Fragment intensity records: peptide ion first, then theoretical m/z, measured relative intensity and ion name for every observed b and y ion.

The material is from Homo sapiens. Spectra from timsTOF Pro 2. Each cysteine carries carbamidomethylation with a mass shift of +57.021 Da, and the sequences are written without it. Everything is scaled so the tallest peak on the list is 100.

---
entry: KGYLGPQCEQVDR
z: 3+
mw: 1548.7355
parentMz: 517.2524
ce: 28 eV
peaks:
  349.187: 35  # b3
  389.214: 100  # y3
  517.273: 27  # y4
  519.293: 25  # b5
  646.315: 47  # y5
  806.346: 22  # y6
  904.435: 10  # b8
  1033.477: 14  # b9

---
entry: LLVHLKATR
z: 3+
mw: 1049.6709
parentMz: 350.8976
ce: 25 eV
peaks:
  276.167: 36  # y2
  347.204: 37  # y3
  363.224: 31  # y6^2
  412.759: 69  # y7^2
  475.299: 94  # y4
  588.383: 100  # y5
  725.442: 29  # y6
  824.510: 23  # y7

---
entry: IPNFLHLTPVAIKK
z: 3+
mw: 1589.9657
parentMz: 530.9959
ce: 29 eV
peaks:
  275.208: 41  # y2
  328.229: 53  # y6^2
  361.703: 100  # b6^2
  435.295: 85  # y8^2
  459.329: 60  # y4
  472.255: 48  # b4
  503.824: 53  # y9^2
  558.397: 13  # y5
  585.340: 31  # b5
  602.348: 61  # b11^2
  655.450: 73  # y6
  690.922: 39  # y12^2
  722.398: 33  # b6
  739.448: 60  # y13^2
  756.498: 67  # y7
  835.482: 27  # b7
  869.582: 13  # y8
  1006.641: 61  # y9
  1203.688: 72  # b11
  1266.793: 47  # y11

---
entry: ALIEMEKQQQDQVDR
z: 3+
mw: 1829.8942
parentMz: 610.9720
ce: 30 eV
peaks:
  290.146: 27  # y2
  389.214: 41  # y3
  427.255: 39  # b4
  508.741: 26  # y8^2
  517.273: 100  # y4
  572.789: 66  # y9^2
  632.300: 40  # y5
  637.310: 73  # y10^2
  702.830: 27  # y11^2
  760.358: 56  # y6
  767.352: 79  # y12^2
  823.894: 50  # y13^2
  888.417: 11  # y7
  1016.476: 63  # y8
  1144.571: 22  # y9
  1404.654: 11  # y11

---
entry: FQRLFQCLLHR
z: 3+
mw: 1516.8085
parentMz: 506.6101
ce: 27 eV
peaks:
  312.178: 84  # y2
  346.698: 79  # b5^2
  425.262: 90  # y3
  432.235: 19  # b3
  487.255: 95  # y7^2
  490.742: 100  # b7^2
  538.346: 76  # y4
  545.319: 67  # b4
  621.848: 43  # y9^2
  685.877: 64  # y10^2
  692.388: 76  # b5
  698.377: 95  # y5
  820.446: 64  # b6
  826.435: 84  # y6
  973.504: 78  # y7
  1086.588: 64  # y8
  1206.645: 52  # b9

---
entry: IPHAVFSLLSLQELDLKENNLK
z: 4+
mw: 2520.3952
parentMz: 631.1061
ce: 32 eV
peaks:
  376.708: 87  # b7^2
  419.240: 16  # b4
  429.756: 38  # y7^2
  487.269: 46  # y8^2
  488.283: 21  # y4
  617.325: 70  # y5
  665.377: 100  # b6
  672.362: 38  # y11^2
  718.401: 35  # b13^2
  728.904: 71  # y12^2
  745.420: 17  # y6
  752.409: 17  # b7
  772.420: 36  # y13^2
  858.504: 40  # y7
  865.493: 35  # b8
  978.577: 32  # b9
  1086.615: 35  # y9
  1087.607: 49  # y19^2
  1215.658: 19  # y10
  1343.717: 36  # y11

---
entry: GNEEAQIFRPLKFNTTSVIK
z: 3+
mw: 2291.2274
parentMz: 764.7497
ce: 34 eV
peaks:
  260.197: 25  # y2
  301.114: 37  # b3
  359.265: 23  # y3
  430.157: 36  # b4
  446.297: 53  # y4
  455.256: 25  # y8^2
  501.194: 29  # b5
  519.303: 31  # y9^2
  523.257: 32  # b9^2
  547.345: 30  # y5
  571.783: 30  # b10^2
  624.372: 57  # y11^2
  629.253: 42  # b6
  648.393: 9  # y6
  702.422: 36  # y12^2
  742.337: 10  # b7
  762.436: 58  # y7
  765.907: 44  # b13^2
  775.956: 68  # y13^2
  822.928: 28  # b14^2
  832.498: 35  # y14^2
  889.405: 8  # b8
  896.528: 21  # y15^2
  909.504: 21  # y8
  923.976: 31  # b16^2
  932.046: 58  # y16^2
  967.492: 9  # b17^2
  996.568: 100  # y17^2
  1017.026: 73  # b18^2
  1037.599: 36  # y9
  1045.506: 25  # b9
  1061.089: 31  # y18^2
  1073.568: 37  # b19^2
  1247.736: 41  # y11
  1255.643: 32  # b11

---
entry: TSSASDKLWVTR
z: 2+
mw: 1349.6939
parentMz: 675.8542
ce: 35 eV
peaks:
  276.119: 79  # b3
  375.235: 66  # y3
  549.215: 89  # b6
  561.314: 100  # y4
  674.398: 16  # y5
  677.310: 77  # b7
  802.493: 44  # y6
  1004.552: 25  # y8
  1075.589: 20  # y9
  1162.621: 49  # y10

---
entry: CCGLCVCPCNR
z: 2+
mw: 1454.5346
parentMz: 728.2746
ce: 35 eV
peaks:
  321.069: 18  # b2
  378.090: 43  # b3
  491.174: 17  # b4
  546.245: 100  # y4
  651.205: 7  # b5
  706.276: 48  # y5
  750.273: 3  # b6
  805.344: 14  # y6
  910.304: 12  # b7
  965.375: 36  # y7
  1078.459: 22  # y8
  1135.481: 9  # y9
  1167.387: 9  # b9